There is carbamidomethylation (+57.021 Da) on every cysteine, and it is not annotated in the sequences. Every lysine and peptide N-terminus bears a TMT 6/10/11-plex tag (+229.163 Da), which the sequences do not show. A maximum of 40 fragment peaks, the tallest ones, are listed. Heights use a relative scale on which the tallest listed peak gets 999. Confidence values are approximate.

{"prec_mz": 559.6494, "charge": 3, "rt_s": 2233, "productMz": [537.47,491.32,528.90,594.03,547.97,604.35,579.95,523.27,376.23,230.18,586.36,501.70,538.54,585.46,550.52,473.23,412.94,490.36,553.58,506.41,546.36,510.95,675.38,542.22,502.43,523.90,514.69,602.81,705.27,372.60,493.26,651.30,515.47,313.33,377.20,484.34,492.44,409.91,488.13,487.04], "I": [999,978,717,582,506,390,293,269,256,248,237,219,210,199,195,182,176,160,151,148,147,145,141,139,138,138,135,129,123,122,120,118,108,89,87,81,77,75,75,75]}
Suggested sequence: FLTNNNS[-18.0106]AIDK
Reliability: likely
Other candidates: FLT[-18.0106]NNNSAIDK - unlikely
The doubt is over which residue is modified.
Fragment ions for the leading candidate: y5 2+ 372.60, y1 376.23, y7 2+ 487.04, b2 490.36, y2 491.32, y2 13C 492.44, b7 2+ 501.70, b8 2+ 537.47, y3-H2O 586.36, b9 2+ 594.03, y3 604.35, b10 2+ or y10 2+ 651.30, y4 675.38

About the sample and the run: Sample organism: Mus musculus. The sample: material: liver; strain: Collaborative Cross inbred strains (mixed); mixed: 10 Collaborative Cross mice of both sexes plus pooled reference channel. The digestion used trypsin. Fragmentation: CID; instrument: Orbitrap Fusion Lumos. Fragment masses are of low resolution, good to about 0.5 m/z.